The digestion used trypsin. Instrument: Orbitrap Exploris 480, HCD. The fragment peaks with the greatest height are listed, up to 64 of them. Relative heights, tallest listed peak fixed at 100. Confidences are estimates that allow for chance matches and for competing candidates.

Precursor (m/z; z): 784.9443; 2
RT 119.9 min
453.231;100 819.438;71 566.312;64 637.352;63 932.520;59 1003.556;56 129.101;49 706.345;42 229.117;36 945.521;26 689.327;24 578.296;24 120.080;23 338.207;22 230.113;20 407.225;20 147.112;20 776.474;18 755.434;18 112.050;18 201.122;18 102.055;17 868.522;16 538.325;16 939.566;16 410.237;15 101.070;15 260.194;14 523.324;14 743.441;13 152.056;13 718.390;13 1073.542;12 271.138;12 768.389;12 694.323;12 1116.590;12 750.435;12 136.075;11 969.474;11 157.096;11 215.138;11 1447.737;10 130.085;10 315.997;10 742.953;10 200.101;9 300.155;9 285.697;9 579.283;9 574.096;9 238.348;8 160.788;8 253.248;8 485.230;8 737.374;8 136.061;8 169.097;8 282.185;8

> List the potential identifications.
{"[Gln->pyro-Glu]-QLIDLALLQNGM[Oxidation]LK": 0.90}

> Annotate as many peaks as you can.
101.070 = imm. Q; 129.101 = y1-H2O+; 130.085 = y1-NH3+; 147.112 = y1+; 201.122 = int(ID-CO); 229.117 = int(ID); 260.194 = y2+; 300.155 = int(DLA); 338.207 = b3+; 407.225 = y3+; 453.231 = b4+; 566.312 = b5+; 578.296 = y5+; 637.352 = b6+; 689.327 = y6-NH3+; 706.345 = y6+; 750.435 = b7+; 755.434 = y7-CH4SO+; 819.438 = y7+; 868.522 = y8-CH4SO+; 932.520 = y8+; 1003.556 = y9+